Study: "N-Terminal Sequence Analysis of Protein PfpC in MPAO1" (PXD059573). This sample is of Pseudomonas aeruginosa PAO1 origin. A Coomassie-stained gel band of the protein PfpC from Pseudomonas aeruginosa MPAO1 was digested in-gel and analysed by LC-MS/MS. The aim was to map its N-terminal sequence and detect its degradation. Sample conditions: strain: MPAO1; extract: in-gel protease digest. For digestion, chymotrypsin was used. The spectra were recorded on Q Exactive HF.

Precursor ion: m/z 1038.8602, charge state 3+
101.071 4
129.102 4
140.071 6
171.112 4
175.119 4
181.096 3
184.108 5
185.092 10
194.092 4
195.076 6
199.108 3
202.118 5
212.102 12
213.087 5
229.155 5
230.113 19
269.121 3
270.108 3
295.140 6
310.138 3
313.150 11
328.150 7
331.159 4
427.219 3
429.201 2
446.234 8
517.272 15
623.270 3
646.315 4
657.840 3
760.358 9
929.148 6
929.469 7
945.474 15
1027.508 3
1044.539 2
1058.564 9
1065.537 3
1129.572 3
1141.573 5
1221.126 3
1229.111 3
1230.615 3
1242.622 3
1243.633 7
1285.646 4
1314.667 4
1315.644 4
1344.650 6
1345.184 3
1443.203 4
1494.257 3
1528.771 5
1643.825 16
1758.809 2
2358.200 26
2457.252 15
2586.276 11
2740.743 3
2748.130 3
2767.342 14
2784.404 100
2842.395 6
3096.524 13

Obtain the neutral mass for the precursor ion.
Neutral mass = 3 × (m/z − 1.00728) = 3113.559 Da.

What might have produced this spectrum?
1. QTTPTEVTQITRDDTIAGQLGKNEAPSSR, confident, 98%

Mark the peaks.
175.119,y1
446.234,y4
517.272,y5
646.315,y6
760.358,y7
945.474,y9
1058.564,y10
1243.633,y12
1314.667,y13
657.840,y13^2
1643.825,y16
2358.200,y22
2457.252,y23
2586.276,y24
2784.404,y26
230.113,b2
331.159,b3
429.201,y4-NH3
2767.342,y26-NH3
212.102,b2-H2O
213.087,b2-NH3
313.150,b3-H2O
101.071,a1
202.118,a2
171.112,internal LG
181.096,internal TP-H2O
185.092,internal PS
199.108,internal TP
310.138,internal PTE-H2O
328.150,internal PTE
427.219,internal PTEV

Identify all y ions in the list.
y1, y4, y5, y6, y7, y9, y10, y12, y13, y16, y22, y23, y24 and y26.